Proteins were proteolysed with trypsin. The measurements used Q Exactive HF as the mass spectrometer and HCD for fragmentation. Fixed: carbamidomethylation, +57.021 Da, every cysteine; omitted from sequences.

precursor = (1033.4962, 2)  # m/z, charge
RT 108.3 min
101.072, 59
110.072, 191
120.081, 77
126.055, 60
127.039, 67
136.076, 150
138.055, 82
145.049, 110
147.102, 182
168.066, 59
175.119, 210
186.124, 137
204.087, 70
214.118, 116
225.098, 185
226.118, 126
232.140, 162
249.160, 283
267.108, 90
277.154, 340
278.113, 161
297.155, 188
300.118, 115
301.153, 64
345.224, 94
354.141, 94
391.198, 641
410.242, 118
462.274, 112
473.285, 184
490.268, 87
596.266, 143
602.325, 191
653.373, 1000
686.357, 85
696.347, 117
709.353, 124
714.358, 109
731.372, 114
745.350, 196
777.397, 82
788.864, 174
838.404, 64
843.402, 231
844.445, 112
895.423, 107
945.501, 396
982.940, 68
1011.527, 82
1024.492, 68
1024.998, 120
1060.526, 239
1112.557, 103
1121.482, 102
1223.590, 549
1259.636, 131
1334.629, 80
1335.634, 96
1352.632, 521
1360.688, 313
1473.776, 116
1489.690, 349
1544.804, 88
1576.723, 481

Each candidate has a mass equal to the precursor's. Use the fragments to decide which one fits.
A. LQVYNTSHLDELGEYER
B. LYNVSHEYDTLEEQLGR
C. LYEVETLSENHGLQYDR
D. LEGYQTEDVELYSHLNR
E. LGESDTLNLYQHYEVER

Answer: B
The b and y ion matches total 3 for A, 23 for B, 3 for C, 1 for D and 1 for E.

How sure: 0.99
Identified fragments:
immonium Q 101.072
immonium H 110.072
immonium Y 136.076
y1 175.119
int. NV-CO 186.124
int. NV 214.118
int. SH 225.098
y2 232.140
a2 249.160
int. HE 267.108
b2 277.154
int. YN 278.113
int. NVS 301.153
y3 345.224
int. SHE 354.141
b3 391.198
a4 462.274
y4 473.285
b4 490.268
y5 602.325
a6 686.357
b6-H2O 696.347
b6 714.358
y6 731.372
y12++ 745.350
y13++ 788.864
y14++ 838.404
b7 843.402
y7 844.445
y15++ 895.423
y8 945.501
precursor-H2O++ 1024.492
precursor-H2O++ isotope 1024.998
y9 1060.526
b9 1121.482
y10 1223.590
y11-H2O 1334.629
y11-H2O isotope 1335.634
y11 1352.632
y12 1489.690
y13 1576.723